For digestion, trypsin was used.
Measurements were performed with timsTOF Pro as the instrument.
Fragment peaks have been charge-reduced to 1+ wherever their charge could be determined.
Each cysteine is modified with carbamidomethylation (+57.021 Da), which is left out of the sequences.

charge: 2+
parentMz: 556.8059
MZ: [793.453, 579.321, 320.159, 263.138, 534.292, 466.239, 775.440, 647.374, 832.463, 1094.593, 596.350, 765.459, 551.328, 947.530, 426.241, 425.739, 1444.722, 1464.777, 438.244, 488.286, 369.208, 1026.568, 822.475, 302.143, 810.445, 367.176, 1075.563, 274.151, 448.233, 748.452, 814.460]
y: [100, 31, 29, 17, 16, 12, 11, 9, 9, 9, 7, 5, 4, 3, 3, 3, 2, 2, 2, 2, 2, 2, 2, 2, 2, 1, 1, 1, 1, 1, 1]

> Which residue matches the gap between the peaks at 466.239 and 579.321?
The gap is 113.082, which matches leucine or isoleucine (L/I), residue mass 113.084.

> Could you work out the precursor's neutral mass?
1111.597 Da, i.e. (m/z − 1.00728) × 2.

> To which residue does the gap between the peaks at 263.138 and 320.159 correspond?
The spacing comes out at 57.021. That corresponds to glycine (G), residue mass 57.021.

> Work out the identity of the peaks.
263.138 is y2; 320.159 is y3; 367.176 is b4; 425.739 is b8²⁺; 438.244 is a5; 448.233 is b5-H2O; 466.239 is b5; 534.292 is y4; 551.328 is a6; 579.321 is b6; 647.374 is y5; 765.459 is a7; 775.440 is b7-H2O; 793.453 is b7; 832.463 is b8-H2O; 947.530 is b9

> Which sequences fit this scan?
HTGAVLK(hib)GPF
Reliability: high, 90%
Competing matches: none found

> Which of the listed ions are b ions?
b4, b5, b6, b7, b8 and b9.

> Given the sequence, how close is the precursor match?
Calculation gives m/z 556.8086, hence an error of -4.8 ppm.

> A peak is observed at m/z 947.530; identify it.
You are looking at b9 at m/z 947.530, which corresponds to the first 9 residues (HTGAVLKGP), charge 1+.

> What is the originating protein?
Dolichyl-diphosphooligosaccharide--protein glycosyltransferase subunit 1 (Rpn1, Q91YQ5), residues 253 to 262.